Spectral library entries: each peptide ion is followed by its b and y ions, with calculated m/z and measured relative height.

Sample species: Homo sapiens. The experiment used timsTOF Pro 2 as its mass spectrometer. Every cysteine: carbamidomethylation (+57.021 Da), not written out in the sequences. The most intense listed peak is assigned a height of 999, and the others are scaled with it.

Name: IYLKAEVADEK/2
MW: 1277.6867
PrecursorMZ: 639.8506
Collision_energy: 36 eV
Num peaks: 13
276.155 647 y2
277.155 155 b2
390.239 676 b3
391.182 155 y3
462.219 703 y4
589.371 155 b5
690.330 999 y6
718.413 352 b6
761.368 689 y7
888.519 352 b8
889.463 689 y8
1002.547 774 y9
1165.610 141 y10

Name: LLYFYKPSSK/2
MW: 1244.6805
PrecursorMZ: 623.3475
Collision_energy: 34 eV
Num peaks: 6
390.239 999 b3
418.230 437 y4
546.325 770 y5
709.388 270 y6
856.456 208 y7
1019.520 937 y8

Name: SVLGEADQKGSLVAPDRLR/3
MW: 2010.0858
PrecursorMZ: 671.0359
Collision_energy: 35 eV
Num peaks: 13
300.192 315 b3
357.213 289 b4
364.214 644 y6²⁺
444.304 999 y3
542.317 565 y10²⁺
670.394 131 y12²⁺
727.907 789 y13²⁺
763.426 736 y14²⁺
826.489 302 y7
827.947 959 y15²⁺
856.458 276 y16²⁺
913.000 592 y17²⁺
928.473 171 b9

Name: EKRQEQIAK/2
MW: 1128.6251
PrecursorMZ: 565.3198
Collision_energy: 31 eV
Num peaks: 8
258.145 919 b2
459.293 999 y4
588.335 879 y5
671.347 500 b5
799.406 440 b6
872.495 200 y7
912.490 480 b7
983.527 200 b8

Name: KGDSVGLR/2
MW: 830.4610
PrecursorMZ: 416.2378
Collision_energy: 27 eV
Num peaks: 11
288.203 46 y2
301.151 84 b3
345.224 134 y3
388.183 53 b4
444.293 208 y4
487.251 55 b5
531.325 780 y5
544.273 146 b6
646.352 353 y6
657.357 59 b7
703.373 999 y7

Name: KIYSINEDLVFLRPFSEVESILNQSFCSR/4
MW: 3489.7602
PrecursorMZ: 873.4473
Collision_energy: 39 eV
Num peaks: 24
262.151 228 y2
405.250 542 b3
422.182 114 y3
506.237 980 y8²⁺
562.779 447 y9²⁺
569.250 523 y4
656.282 695 y5
784.341 200 y6
796.446 314 b13²⁺
848.451 219 b7
898.384 552 y7
963.478 209 b8
1011.468 371 y8
1026.544 95 b17²⁺
1028.500 628 y17²⁺
1076.078 133 b18²⁺
1076.562 419 b9
1140.599 590 b19²⁺
1184.115 371 b20²⁺
1240.657 999 b21²⁺
1297.199 419 b22²⁺
1340.626 105 y11
1354.221 361 b23²⁺
1543.766 133 y26²⁺

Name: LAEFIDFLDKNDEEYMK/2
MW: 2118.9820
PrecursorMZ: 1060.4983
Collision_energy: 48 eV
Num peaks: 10
314.171 400 b3
441.217 999 y3
461.239 738 b4
570.259 584 y4
689.350 154 b6
699.302 169 y5
1171.494 384 y9
1421.695 307 b12
1546.673 323 y12
1679.780 323 b14

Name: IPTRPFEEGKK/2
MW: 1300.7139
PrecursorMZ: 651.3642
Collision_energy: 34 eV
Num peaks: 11
211.144 999 b2
332.229 922 y3
461.272 630 y4
468.293 353 b4
590.314 630 y5
712.414 553 b6
841.457 845 b7
970.499 753 b8
1027.521 169 b9
1155.616 430 b10
1188.637 476 y10

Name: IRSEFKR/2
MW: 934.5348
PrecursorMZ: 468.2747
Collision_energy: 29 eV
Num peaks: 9
270.192 142 b2
303.214 20 y2
357.224 103 b3
450.282 484 y3
486.267 830 b4
579.325 140 y4
633.336 454 b5
666.357 999 y5
761.430 866 b6

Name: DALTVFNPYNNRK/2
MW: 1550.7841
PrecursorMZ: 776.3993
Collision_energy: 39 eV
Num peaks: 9
300.155 999 b3
401.203 178 b4
647.340 287 b6
694.363 452 y5
791.416 315 y6
905.459 301 y7
1052.527 684 y8
1151.596 342 y9
1252.643 383 y10